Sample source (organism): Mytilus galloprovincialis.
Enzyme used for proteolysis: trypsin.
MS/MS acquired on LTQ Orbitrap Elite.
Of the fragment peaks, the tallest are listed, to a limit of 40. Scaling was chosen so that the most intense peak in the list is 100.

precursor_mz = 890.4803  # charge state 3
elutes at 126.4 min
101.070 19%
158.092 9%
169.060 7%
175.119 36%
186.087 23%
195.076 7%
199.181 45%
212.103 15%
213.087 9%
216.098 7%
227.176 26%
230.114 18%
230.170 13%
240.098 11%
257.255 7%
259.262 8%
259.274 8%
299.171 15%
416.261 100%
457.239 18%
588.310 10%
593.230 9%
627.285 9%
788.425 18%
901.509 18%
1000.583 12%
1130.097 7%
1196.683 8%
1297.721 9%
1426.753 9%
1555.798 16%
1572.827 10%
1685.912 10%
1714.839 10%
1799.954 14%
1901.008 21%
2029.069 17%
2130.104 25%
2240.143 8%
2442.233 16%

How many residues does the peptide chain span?
The peptide has 25 residues.

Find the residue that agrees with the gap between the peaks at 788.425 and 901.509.
The observed gap, 113.084, agrees with the residue mass of leucine or isoleucine (L/I), 113.084.

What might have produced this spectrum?
ILGQQTQTNLEETGRVLSIGDGIAR (prob. 99%)

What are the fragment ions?
416.261 y4 | 199.181 a2 | 175.119 y1 | 227.176 b2 | 2130.104 y20 | 186.087 int(GQ) | 1901.008 y18 | 101.070 imm Q | 230.114 int(QT) | 788.425 y8 | 457.239 int(QTNL) | 901.509 y9 | 2029.069 y19 | 1555.798 y15-NH3 | 212.103 int(QT-H2O) | 299.171 int(LGQ) | 1799.954 y17 | 1000.583 y10 | 588.310 y6 | 1572.827 y15 | 1685.912 y16 | 158.092 y1-NH3 | 1426.753 y14-NH3 | 1297.721 y13-NH3 | 2240.143 y21-H2O | 1196.683 y12-NH3 | 216.098 int(TN)

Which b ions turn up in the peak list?
b2.

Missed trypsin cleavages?
1 left uncut: after R15.

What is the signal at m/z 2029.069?
Peak at m/z 2029.069, assigned y19: the last 19 residues (QTNLEETGRVLSIGDGIAR), charge 1+.

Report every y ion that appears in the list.
y1, y4, y6, y8, y9, y10, y15, y16, y17, y18, y19 and y20.